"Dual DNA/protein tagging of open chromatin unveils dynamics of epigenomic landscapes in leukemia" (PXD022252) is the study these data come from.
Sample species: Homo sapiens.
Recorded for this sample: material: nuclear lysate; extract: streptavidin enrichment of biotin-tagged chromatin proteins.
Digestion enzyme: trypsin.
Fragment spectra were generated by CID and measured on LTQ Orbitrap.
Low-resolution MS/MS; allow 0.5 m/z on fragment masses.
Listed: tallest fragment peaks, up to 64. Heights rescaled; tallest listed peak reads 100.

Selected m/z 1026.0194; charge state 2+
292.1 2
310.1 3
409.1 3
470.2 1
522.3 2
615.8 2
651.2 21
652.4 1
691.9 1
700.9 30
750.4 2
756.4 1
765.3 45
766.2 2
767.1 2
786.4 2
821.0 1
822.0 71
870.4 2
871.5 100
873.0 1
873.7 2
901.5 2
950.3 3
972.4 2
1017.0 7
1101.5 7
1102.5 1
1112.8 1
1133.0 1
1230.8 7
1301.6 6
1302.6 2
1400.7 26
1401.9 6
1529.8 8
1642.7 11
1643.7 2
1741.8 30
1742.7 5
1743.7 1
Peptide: (+229.16)-TVDLQDAEEAVELVQY
How sure: 0.99
Modified residues: a TMT 6/10/11-plex tag on the N-terminus | Precursor error: -3.3 ppm | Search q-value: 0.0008 | Cleavage: one end was not made by the enzyme
Peak assignments:
292.1 2 n/a
310.1 3 y2
409.1 3 y3
470.2 1 n/a
522.3 2 y4
615.8 2 n/a
651.2 21 y5
652.4 1 y5+i
691.9 1 n/a
700.9 30 n/a
750.4 2 y6
756.4 1 n/a
765.3 45 n/a
766.2 2 n/a
767.1 2 n/a
786.4 2 b5
821.0 1 n/a
822.0 71 n/a
870.4 2 n/a
871.5 100 n/a
873.0 1 n/a
873.7 2 n/a
901.5 2 b6
950.3 3 y8
972.4 2 b7
1017.0 7 precursor-H2O^2
1101.5 7 b8
1102.5 1 b8+i
1112.8 1 n/a
1133.0 1 n/a
1230.8 7 n/a
1301.6 6 b10
1302.6 2 b10+i
1400.7 26 b11
1401.9 6 n/a
1529.8 8 b12
1642.7 11 b13
1643.7 2 b13+i
1741.8 30 b14
1742.7 5 b14+i
1743.7 1 n/a